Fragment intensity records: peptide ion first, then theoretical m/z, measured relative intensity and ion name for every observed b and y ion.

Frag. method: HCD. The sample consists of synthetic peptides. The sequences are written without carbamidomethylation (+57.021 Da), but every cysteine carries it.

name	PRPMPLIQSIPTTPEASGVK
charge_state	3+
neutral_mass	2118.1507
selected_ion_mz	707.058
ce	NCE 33
m/e|Int.|Annotation
147.113|12|y1
254.161|5|b2
290.157|6|b5^2
344.187|3|y7^2
346.699|10|b6^2
390.235|4|y4
394.711|4|y8^2
403.241|10|b7^2
461.272|8|y5
467.271|18|b8^2
482.254|11|b4
493.761|13|y10^2
510.787|8|b9^2
687.367|35|y7
692.391|46|b6
788.415|15|y8
805.475|35|b7
889.463|17|y9
933.506|8|y18^2
933.534|8|b8
937.496|4|b18^2
986.515|100|y10
1020.566|12|b9
1133.650|11|b10
1186.631|4|y12

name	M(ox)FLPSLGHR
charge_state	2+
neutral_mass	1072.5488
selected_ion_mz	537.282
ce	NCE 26
m/e|Int.|Annotation
175.119|2|y1
295.111|29|b2
333.688|6|y6^2
369.199|3|y3
390.230|5|y7^2
408.195|44|b3
569.315|3|y5
666.368|100|y6
779.452|15|y7
899.444|1|b8
926.521|3|y8

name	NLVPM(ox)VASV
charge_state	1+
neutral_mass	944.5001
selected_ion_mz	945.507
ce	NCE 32
m/e|Int.|Annotation
205.118|3|y2
228.134|16|b2
327.203|13|b3
375.224|2|y4
522.259|2|y5
571.291|2|b5
619.312|100|y6
670.359|1|b6
718.380|3|y7
741.396|1|b7

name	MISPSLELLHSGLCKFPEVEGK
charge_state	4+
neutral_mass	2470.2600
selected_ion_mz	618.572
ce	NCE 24
m/e|Int.|Annotation
147.113|1|y1
204.134|3|y2
245.132|21|b2
329.674|1|y6^2
332.164|8|b3
403.208|1|y7^2
432.245|1|y4
467.256|1|y8^2
496.582|1|y13^3
534.277|1|y14^3
547.271|1|y9^2
561.288|1|y5
571.971|1|y15^3
605.316|1|b16^3
614.985|1|y16^3
632.324|1|y11^2
633.332|1|b12^2
652.680|1|y17^3
658.341|5|y6
675.840|2|y12^2
681.691|5|y18^3
714.042|37|y19^3
743.052|100|y20^3
744.369|9|y13^2
758.375|1|b7
780.747|6|y21^3
800.911|2|y14^2
805.409|2|y7
857.453|2|y15^2
921.975|3|y16^2
978.517|1|y17^2
1022.033|3|y18^2
1070.559|1|y19^2

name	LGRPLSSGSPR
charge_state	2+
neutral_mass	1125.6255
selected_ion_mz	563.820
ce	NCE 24
m/e|Int.|Annotation
175.119|14|y1
272.172|10|y2
327.214|77|b3
478.767|9|y9^2
800.426|100|y8
855.468|31|b9

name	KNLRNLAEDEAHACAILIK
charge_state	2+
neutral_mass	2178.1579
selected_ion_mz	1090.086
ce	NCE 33
m/e|Int.|Annotation
260.197|6|y2
373.281|13|y3
486.365|6|y4
512.330|5|b4
557.402|7|y5
696.355|31|b12^2
717.433|9|y6
731.873|44|b13^2
788.470|8|y7
811.889|52|b14^2
847.407|100|b15^2
903.949|93|b16^2
939.537|8|b8
960.491|86|b17^2
1017.033|37|b18^2
1026.039|7|y18^2
1054.564|16|b9
1183.607|8|b10
1254.644|10|b11
1391.703|6|b12

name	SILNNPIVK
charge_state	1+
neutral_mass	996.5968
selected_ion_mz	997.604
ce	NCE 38
m/e|Int.|Annotation
147.113|22|y1
201.123|74|b2
246.181|80|y2
314.207|25|b3
428.250|22|b4
456.318|100|y4
542.293|22|b5
570.361|11|y5
639.346|10|b6

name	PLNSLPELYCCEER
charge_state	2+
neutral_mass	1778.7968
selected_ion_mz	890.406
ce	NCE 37
m/e|Int.|Annotation
175.119|13|y1
211.144|32|b2
304.162|9|y2
325.187|27|b3
412.219|20|b4
433.204|2|y3
525.303|1|b5
593.235|4|y4
628.258|1|y9^2
753.265|7|y5
916.329|10|y6
1029.413|15|y7
1158.455|5|y8
1255.508|100|y9
1368.592|6|y10
1455.624|6|y11
1569.667|7|y12
1682.751|1|y13

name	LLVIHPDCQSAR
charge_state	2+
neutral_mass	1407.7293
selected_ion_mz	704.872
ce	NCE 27
m/e|Int.|Annotation
175.119|11|y1
227.175|25|b2
326.244|31|b3
485.712|32|y8^2
542.254|13|y9^2
576.387|24|b5
591.788|39|y10^2
833.357|100|y7
970.416|31|y8
1083.500|19|y9

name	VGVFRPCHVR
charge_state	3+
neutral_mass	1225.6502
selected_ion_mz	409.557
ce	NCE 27
m/e|Int.|Annotation
157.097|3|b2
175.119|5|y1
256.166|1|b3
274.187|1|y2
334.668|1|y5^2
412.719|1|y6^2
477.242|1|b8^2
486.253|17|y7^2
535.787|18|y8^2
564.298|100|y9^2
668.330|4|y5
953.477|1|b8

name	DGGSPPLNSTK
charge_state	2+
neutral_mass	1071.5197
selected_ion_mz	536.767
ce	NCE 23
m/e|Int.|Annotation
147.113|2|y1
173.056|4|b2
230.077|8|b3
248.160|1|y2
317.109|41|b4
335.193|2|y3
378.716|41|y7^2
414.162|4|b5
422.232|6|y8^2
449.235|3|y4
450.743|3|y9^2
624.299|2|b7
659.372|12|y6
756.425|100|y7
843.457|4|y8
900.479|3|y9
926.421|1|b10
957.500|1|y10

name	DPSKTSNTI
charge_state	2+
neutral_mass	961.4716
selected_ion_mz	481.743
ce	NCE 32
m/e|Int.|Annotation
132.102|100|y1
213.087|65|b2
233.150|89|y2
300.119|35|b3
730.337|70|b7
750.399|45|y7
831.384|40|b8

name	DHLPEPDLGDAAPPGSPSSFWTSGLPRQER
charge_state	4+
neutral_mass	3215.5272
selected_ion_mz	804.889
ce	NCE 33
m/e|Int.|Annotation
175.119|11|y1
253.093|12|b2
366.177|22|b3
402.680|1|b7^2
432.220|1|y3
459.222|10|b8^2
463.230|2|b4
487.733|4|b9^2
545.246|9|b10^2
549.946|2|y14^3
580.765|6|b11^2
592.273|22|b5
615.323|3|y10^2
616.283|2|b12^2
630.315|14|y17^3
662.666|100|y18^3
685.374|1|y5
688.857|2|y11^2
732.373|3|y12^2
748.366|2|y21^3
775.889|2|y13^2
804.352|16|b7
824.416|18|y14^2
867.932|4|y15^2
896.442|18|y16^2
917.436|5|b8
944.969|46|y17^2
993.495|71|y18^2
1029.014|7|y19^2
1064.532|2|y20^2
1089.485|10|b10
1150.556|2|y22^2
1160.522|9|b11
1231.559|19|b12